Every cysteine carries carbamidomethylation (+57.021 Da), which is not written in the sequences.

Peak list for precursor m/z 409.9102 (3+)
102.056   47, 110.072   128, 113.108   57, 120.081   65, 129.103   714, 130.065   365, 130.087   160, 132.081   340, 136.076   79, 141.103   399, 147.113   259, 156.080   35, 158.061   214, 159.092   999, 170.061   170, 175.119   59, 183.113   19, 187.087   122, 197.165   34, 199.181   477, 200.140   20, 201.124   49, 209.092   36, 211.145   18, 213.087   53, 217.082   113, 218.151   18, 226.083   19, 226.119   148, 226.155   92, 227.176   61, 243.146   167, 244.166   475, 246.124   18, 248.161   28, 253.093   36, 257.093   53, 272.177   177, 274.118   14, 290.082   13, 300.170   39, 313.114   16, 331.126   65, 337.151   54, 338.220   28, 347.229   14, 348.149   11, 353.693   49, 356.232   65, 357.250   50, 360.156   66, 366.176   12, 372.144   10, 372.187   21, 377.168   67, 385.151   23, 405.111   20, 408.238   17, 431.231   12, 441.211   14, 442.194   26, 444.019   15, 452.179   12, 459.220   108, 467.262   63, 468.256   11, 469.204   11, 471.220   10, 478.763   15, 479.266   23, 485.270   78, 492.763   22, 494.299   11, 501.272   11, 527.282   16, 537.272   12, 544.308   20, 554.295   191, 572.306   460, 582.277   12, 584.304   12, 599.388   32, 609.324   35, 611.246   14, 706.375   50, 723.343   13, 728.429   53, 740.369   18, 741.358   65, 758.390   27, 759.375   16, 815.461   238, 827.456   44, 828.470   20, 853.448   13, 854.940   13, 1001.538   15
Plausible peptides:
1) ILWSENKLPK [0.99]
Molecular formula: C58H94N14O15; Error: +5.3 ppm; Cleavages seen: 7 of 9; Residues whose order the peaks leave open: N6-K7
Matched peaks: 102.056 imm. E, 129.103 y1-18, 130.087 y1-17, 147.113 y1, 159.092 imm. W, 199.181 a2, 226.155 y2-18, 227.176 b2, 244.166 y2, 313.114 int. SEN-18, 331.126 int. SEN, 356.232 int. NKL, 357.250 y3, 372.187 int. ENK, 408.238 y7^2, 459.220 int. SENK, 485.270 int. ENKL, 492.763 y8-17^2, 501.272 y8^2, 599.388 y5, 728.429 y6, 815.461 y7, 853.448 b7-18, 1001.538 y8

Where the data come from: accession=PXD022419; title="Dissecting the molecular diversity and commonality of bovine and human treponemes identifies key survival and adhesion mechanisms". Experimental condition: material: cell pellet. Digestion protease: trypsin. Analysis was carried out on Q Exactive.